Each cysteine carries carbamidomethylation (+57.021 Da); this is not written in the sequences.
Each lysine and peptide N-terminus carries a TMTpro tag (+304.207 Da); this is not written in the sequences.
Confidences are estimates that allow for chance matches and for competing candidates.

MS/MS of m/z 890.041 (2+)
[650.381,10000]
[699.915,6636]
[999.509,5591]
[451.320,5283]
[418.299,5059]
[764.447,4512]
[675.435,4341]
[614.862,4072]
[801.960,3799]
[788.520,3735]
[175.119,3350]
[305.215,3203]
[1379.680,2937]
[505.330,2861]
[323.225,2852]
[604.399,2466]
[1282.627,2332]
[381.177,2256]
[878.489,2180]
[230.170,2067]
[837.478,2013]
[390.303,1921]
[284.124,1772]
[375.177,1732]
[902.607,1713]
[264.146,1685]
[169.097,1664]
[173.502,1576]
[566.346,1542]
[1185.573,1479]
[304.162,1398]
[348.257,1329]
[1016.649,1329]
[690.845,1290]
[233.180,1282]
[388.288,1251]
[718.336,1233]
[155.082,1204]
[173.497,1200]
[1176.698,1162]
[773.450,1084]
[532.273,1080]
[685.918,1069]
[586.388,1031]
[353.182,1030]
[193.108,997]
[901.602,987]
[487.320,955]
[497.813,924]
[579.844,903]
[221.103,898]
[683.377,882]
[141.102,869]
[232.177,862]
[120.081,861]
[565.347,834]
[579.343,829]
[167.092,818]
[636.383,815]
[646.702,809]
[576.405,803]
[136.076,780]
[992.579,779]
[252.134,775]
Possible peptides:
- LSVALINPTDK - good
Modified residues: only the fixed ones
Theoretical neutral mass: 1778.0799 Da
Explained intensity: 33%
Backbone bonds with an ion: 9 of 10
Fragment annotation: y1 (451.320); b1 (418.299); y4 (764.447); b4 (675.435); b5 (788.520); whole tag (305.215); b2 (505.330); b3 (604.399); y5 (878.489); a1 (390.303); y2 (566.346); b3-18 (586.388); b6 (901.602); b2-18 (487.320); y8-18^2+ isotope (579.844); y8-18^2+ (579.343); a3 (576.405)

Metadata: Species: Rattus norvegicus. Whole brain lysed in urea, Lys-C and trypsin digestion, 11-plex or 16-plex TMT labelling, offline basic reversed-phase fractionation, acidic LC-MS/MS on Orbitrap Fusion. The peptides come from proteins digested with trypsin. Instrument: Orbitrap Fusion; fragmentation: HCD.